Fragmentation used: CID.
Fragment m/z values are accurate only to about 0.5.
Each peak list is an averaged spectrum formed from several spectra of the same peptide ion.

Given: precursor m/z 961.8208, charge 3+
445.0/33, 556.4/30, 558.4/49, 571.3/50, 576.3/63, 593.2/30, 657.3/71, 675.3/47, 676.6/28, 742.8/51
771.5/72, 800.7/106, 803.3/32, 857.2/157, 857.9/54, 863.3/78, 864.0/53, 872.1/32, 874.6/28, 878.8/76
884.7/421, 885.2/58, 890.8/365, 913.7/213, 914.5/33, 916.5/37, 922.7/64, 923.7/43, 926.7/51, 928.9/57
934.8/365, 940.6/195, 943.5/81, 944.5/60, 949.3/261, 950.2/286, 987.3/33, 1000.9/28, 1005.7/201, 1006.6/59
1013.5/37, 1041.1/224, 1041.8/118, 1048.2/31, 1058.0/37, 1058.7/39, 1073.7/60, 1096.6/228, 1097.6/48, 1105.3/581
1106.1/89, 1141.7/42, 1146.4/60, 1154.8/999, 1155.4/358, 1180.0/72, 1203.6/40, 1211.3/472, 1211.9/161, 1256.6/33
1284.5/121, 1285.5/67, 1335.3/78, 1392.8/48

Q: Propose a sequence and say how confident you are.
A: VDTM(+15.99)IVQAIALLDDLDKELNTYAM(+15.99)R
Estimated confidence: 0.99

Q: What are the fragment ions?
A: {"556.4": "y_4", "576.3": "b_5", "675.3": "b_6", "742.8": "y_12(2+)", "771.5": "y_6", "800.7": "y_13(2+)", "803.3": "b_7", "857.2": "y_14(2+)", "872.1": "b_16(2+)", "874.6": "b_8", "884.7": "y_7 or y_23-H2O(3+)", "890.8": "y_23(3+)", "913.7": "y_15(2+)", "949.3": "y_16(2+)", "1005.7": "y_17(2+)", "1013.5": "y_8", "1041.1": "y_18(2+)", "1058.7": "b_10", "1105.3": "y_19(2+)", "1141.7": "y_9", "1154.8": "y_20(2+)", "1211.3": "y_21(2+)", "1256.6": "y_10", "1284.5": "y_22(2+) or b_12", "1335.3": "y_23(2+)", "1392.8": "y_24(2+)"}

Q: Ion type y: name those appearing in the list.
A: y4, y6, y8, y9, y10, y12, y13, y14, y15, y16, y17, y18, y19, y20, y21, y23 and y24.

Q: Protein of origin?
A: Nucleolar protein 58 (nop58, Q9P7S7), residues 159 to 183.

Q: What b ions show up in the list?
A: b5, b6, b7, b8, b10 and b16.